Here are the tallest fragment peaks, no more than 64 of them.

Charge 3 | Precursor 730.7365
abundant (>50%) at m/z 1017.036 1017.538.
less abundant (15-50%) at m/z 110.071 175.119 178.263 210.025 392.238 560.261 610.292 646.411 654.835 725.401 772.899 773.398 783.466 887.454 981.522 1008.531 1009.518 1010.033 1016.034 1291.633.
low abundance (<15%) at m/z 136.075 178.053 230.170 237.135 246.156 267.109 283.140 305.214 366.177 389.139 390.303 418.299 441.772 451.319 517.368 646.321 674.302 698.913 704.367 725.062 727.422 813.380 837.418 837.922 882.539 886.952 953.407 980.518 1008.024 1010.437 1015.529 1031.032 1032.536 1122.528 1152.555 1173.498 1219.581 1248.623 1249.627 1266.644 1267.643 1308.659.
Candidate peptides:
- (+304.21)-LVEHVPGQPVRNPQC(+57.02)R | 99%
Modifications: a TMTpro tag on the N-terminus and carbamidomethylation on C15 | Elemental formula: C88[13C]7H157N29[15N]2O26S | Theoretical neutral mass: 2189.1812 Da | Error: +2.9 ppm | Share of listed intensity explained: 48% | From protein: Laminin subunit alpha-2 (Lama2, Q60675) | Residues: 65-80 | Taxon: Mus musculus | Order not fixed by the main ion series: P6-R11, P13-C15
Marked peaks: 1291.633 [y11-NH3+]; 646.411 [b3+]; 392.238 [b4++]; 773.398 [y13++ 13C]; 110.071 [Imm-H]; 772.899 [y13++]; 654.835 [y11++]; 887.454 [y15++ 13C]; 175.119 [y1+]; 783.466 [b4+]; 725.401 [precursor-NH3+++ 13C]; 560.261 [y4+]; 886.952 [y15++]; 1308.659 [y11+]; 882.539 [b5+]; 837.922 [y14++ 13C]; 418.299 [b1+]; 704.367 [y12++]; 517.368 [b2+]; 674.302 [y5+]; 366.177 [int. VEH]; 283.140 [int. PGQ]; 646.321 [y11-NH3++]; 267.109 [int. EH]; 305.214 [intact tag]; 725.062 [precursor-NH3+++]; 837.418 [y14++]; 390.303 [a1+]; 237.135 [int. HV]; 441.772 [b5++]; 813.380 [y6-NH3+]

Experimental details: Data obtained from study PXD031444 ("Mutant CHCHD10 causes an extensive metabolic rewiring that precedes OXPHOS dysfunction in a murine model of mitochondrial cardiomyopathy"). Sample source (organism): Mus musculus. Digestion protease: trypsin. The peptide ions were fragmented by HCD; the mass spectrometer was Orbitrap Fusion Lumos.